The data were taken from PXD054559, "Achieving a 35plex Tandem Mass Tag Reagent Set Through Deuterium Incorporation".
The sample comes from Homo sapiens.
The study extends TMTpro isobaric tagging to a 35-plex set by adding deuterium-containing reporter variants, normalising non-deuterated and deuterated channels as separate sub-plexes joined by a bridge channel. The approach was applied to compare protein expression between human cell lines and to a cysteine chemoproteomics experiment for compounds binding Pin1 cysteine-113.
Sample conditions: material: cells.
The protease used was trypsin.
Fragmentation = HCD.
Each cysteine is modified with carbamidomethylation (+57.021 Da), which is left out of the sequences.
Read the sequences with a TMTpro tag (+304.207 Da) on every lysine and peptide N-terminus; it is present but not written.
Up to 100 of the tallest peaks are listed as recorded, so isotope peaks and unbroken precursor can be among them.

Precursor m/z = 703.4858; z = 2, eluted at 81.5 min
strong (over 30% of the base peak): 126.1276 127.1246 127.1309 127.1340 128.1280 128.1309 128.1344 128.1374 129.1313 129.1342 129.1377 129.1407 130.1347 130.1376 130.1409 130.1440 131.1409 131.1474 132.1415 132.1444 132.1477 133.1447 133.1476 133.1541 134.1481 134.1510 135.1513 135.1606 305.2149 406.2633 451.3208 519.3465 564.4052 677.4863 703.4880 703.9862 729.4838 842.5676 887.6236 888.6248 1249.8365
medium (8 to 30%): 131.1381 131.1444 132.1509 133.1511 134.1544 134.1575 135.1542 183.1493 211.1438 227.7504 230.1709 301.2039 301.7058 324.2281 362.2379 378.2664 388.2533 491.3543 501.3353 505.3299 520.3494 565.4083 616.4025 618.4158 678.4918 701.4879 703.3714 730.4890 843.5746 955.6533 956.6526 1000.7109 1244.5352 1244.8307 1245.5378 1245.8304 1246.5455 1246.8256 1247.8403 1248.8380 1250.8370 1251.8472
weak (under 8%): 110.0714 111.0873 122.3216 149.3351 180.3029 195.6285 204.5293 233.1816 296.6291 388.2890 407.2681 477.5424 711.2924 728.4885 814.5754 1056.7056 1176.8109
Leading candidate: TLPILLK (99%)
Elemental formula: C55[13C]14H122N10[15N]4O15
Theoretical neutral mass: 1404.9565 Da
Mass error: +0.4 ppm
Explained intensity: 86%
Bonds covered: 6 of 6
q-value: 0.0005
Taxon: Homo sapiens
Fragment ions: y1 +K at 451.3208, y2 +L at 564.4052, y3 +L at 677.4863, y5 +PI at 887.6236, y6 +L at 1000.7109, b1 +T at 406.2633, b2 +L at 519.3465, b3 +P at 616.4025, b4 +I at 729.4838, b5 +L at 842.5676, b6 +L at 955.6533, b2-H2O at 501.3353, a1 at 378.2664, a2 at 491.3543, a4 at 701.4879, a5 at 814.5754, precursor(2+) at 703.4880, int(LP-CO) at 183.1493, int(LP) at 211.1438, int(LPI) at 324.2281, tag ion at 305.2149, tag reporter at 126.1276, tag reporter at 127.1246, tag reporter at 127.1309, tag reporter at 127.1340, tag reporter at 128.1280, tag reporter at 128.1309, tag reporter at 128.1344, tag reporter at 128.1374, tag reporter at 129.1313, tag reporter at 129.1342, tag reporter at 129.1377, tag reporter at 129.1407, tag reporter at 130.1347, tag reporter at 130.1376, tag reporter at 130.1409, tag reporter at 130.1440, tag reporter at 131.1381, tag reporter at 131.1409, tag reporter at 131.1444, tag reporter at 131.1474, tag reporter at 132.1415, tag reporter at 132.1444, tag reporter at 132.1477, tag reporter at 132.1509, tag reporter at 133.1447, tag reporter at 133.1476, tag reporter at 133.1511, tag reporter at 133.1541, tag reporter at 134.1481, tag reporter at 134.1510, tag reporter at 134.1544, tag reporter at 134.1575, tag reporter at 135.1513, tag reporter at 135.1542, tag reporter at 135.1606, b1+i at 407.2681, b2+i at 520.3494, y2+i at 565.4083, y3+i at 678.4918, precursor(2+)+i at 703.9862, b4+i at 730.4890, b5+i at 843.5746, y5+i at 888.6248, b6+i at 956.6526